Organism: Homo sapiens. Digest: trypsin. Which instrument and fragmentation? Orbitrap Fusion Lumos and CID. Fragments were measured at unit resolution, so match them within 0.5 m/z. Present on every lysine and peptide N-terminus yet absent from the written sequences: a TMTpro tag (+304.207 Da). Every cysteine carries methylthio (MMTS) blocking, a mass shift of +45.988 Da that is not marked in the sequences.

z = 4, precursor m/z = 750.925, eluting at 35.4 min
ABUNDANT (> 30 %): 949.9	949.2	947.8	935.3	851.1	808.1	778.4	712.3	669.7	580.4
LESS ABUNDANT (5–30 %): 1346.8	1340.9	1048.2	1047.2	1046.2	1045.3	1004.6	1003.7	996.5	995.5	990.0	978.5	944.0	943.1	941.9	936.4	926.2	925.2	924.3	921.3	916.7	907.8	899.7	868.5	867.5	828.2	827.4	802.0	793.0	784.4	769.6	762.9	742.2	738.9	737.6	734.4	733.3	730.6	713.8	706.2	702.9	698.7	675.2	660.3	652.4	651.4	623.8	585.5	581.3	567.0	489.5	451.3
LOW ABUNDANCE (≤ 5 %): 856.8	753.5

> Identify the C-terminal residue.
Lysine (K).

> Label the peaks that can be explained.
451.3 y1, 567.0 y7^2+, 580.4 y2, 581.3 y2 isotope, 585.5 b2^2+, 651.4 y3, 652.4 y3 isotope, 669.7 b10^3+, 698.7 b4^2+, 712.3 b11^3+, 737.6 b1, 738.9 y11^2+, 784.4 b13^3+, 808.1 b14^3+, 827.4 b6^2+, 851.1 b15^3+, 867.5 y5, 868.5 y5 isotope, 899.7 b8^2+, 916.7 y14^2+, 926.2 b9-H2O^2+, 935.3 b9^2+, 978.5 y6-NH3, 995.5 y6, 996.5 y6 isotope, 1003.7 b10^2+

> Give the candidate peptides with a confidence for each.
KKPEEEGSAHQDTAEK, probability 99%